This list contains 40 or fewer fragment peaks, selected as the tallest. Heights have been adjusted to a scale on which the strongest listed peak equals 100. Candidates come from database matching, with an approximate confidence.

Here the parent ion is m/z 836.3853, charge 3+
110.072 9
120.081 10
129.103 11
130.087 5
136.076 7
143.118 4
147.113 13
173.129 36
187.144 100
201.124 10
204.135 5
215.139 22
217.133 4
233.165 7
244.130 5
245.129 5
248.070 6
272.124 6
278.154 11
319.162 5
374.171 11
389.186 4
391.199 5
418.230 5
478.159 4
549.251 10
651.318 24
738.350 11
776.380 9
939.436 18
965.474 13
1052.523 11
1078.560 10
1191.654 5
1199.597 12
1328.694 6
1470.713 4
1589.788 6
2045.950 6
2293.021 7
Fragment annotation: 147.113 y1; 278.154 y2; 651.318 y5; 738.350 y6; 965.474 y8; 1078.560 y9; 1191.654 y10; 1328.694 y11; 2045.950 y18; 2293.021 y20; 215.139 b2; 129.103 y1-H2O; 130.087 y1-NH3; 389.186 y3-H2O; 187.144 a2; 173.129 internal-LS-CO; 201.124 internal-LS; 217.133 internal-PF-CO; 245.129 internal-PF; 248.070 internal-SC[+57.0215]; 374.171 internal-PFE; 110.072 immonium H; 120.081 immonium F
Peptide: TLSC[+57.0215]DGEEASEHLLNLSPFEMK
Posterior probability: 90%
PTMs: carbamidomethylation on C4; Formula: C106H167N27O39S2; Calculated monoisotopic mass: 2506.1356 Da; Precursor error: -0.6 ppm; Share of listed intensity explained: 74%; Bonds covered: 10 of 21; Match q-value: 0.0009; Observed mass: 2506.134 Da; Residues whose order the peaks leave open: T1-L2, S3-C4, D5-E11, N15-L16, P18-E20

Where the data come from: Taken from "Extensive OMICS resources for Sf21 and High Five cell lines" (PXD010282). The study covers Spodoptera frugiperda and Trichoplusia ni. Recorded for this sample: strain: Sf21; material: cells; extract: tryptic peptides, high pH reversed-phase prefractionated; method: MaxQuant Andromeda peak list, HCD FTMS. The peptides come from proteins digested with trypsin. Fragment peaks have been charge-reduced to 1+ wherever their charge could be determined.